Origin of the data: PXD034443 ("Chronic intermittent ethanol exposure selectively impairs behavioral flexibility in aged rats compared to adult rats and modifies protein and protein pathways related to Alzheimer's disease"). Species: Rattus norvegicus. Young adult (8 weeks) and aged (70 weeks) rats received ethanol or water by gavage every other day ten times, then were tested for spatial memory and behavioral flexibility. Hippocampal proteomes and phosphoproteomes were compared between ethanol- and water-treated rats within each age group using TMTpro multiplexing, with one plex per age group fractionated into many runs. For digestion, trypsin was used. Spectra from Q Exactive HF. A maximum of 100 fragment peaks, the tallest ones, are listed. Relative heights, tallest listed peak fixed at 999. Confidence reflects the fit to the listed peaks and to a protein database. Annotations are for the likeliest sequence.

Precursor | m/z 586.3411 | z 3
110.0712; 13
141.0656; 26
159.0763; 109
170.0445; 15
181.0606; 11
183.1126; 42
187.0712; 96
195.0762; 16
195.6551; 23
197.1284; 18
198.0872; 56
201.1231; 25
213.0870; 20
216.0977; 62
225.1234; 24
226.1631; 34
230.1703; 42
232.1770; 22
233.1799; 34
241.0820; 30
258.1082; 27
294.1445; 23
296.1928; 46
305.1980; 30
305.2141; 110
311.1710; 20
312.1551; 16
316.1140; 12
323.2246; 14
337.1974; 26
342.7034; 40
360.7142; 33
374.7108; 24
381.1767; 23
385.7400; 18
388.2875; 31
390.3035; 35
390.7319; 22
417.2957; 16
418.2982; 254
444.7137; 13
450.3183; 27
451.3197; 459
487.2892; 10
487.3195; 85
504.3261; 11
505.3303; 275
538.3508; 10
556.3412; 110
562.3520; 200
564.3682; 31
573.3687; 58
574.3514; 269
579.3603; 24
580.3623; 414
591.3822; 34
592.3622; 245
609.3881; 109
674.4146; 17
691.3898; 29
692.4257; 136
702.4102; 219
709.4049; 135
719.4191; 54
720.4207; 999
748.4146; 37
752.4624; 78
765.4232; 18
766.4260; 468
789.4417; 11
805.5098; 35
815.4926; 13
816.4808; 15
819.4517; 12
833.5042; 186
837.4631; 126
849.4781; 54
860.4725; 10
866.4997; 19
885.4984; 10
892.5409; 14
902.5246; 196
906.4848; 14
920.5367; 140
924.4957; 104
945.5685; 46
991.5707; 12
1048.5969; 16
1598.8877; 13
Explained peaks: int SA-H2O (141.07), int SA (159.08), int LS-H2O (183.11), int GE (187.07), int SQ-H2O (198.09), int LS (201.12), int SQ (216.10), y1^2 (226.16), int AGE (258.11), cleaved tag (305.21), int GEE (316.11), y4-H2O^2 (374.71), a1 (390.30), b1 (418.30), y1 (451.32), b2-H2O (487.32), b2 (505.33), y2-H2O (562.35), a3 (564.37), b3-H2O (574.35), y2 (580.36), b3 (592.36), y3-H2O (691.39), a4 (692.43), b4-H2O (702.41), y3 (709.40), b4 (720.42), y4-H2O (748.41), y4 (766.43), a5 (805.51), b5-H2O (815.49), b5-NH3 (816.48), y5-H2O (819.45), b5 (833.50), y5 (837.46), a6 (892.54), b6-H2O (902.52), y6-H2O (906.48), b6 (920.54), y6 (924.50), b7 (991.57), b8 (1048.60)
Putative peptide: [TMTpro]-LSSQLSAGEEK[TMTpro]
Est. probability: 0.90
Also possible: -
Mods: a TMTpro tag on the N-terminus and a TMTpro tag on K11; Formula: C63[13C]14H131N15[15N]4O26; Calculated mass: 1755.9864 Da; Bonds covered: 10 of 10; Protein match: Protein LYRIC (Mtdh, Q9Z1W6); Species: Rattus norvegicus; Observed mass: 1756.001 Da